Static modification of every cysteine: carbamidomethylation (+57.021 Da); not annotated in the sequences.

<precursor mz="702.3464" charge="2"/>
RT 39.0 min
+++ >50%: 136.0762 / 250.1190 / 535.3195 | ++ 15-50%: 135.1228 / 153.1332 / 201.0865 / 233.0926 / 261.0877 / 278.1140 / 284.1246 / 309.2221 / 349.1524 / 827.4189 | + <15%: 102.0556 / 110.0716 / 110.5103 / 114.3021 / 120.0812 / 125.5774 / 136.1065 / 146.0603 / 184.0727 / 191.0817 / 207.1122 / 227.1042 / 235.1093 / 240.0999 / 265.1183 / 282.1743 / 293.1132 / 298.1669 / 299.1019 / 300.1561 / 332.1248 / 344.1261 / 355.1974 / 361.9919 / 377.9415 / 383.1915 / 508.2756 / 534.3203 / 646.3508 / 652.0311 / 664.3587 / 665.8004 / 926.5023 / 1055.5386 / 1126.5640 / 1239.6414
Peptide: NYAEVYEPEGVK(+6.02), 99%
Explained intensity: 81% | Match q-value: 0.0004 | Taxon: Mus musculus | Precursor neutral mass: 1402.678 Da
Peak labels: imm(E) at 102.06; y1-H2O at 135.12; imm(Y) at 136.08; y1-NH3 at 136.11; y1 at 153.13; internal AE at 201.09; internal YA-CO at 207.11; internal EP at 227.10; internal YA at 235.11; a2 at 250.12; b2-NH3 at 261.09; internal YE-CO at 265.12; b2 at 278.11; internal PEG at 284.12; internal YE at 293.11; internal AEV at 300.16; y3 at 309.22; b3-NH3 at 332.12; b3 at 349.15; internal PEGV at 383.19; y5 at 535.32; y6-H2O at 646.35; y6 at 664.36; y7 at 827.42; y8 at 926.50; y9 at 1055.54; y10 at 1126.56

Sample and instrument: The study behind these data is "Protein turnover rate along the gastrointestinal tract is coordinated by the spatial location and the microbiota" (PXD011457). Biological source: Mus musculus. The proteins underwent trypsin digestion. The method of fragmentation was HCD.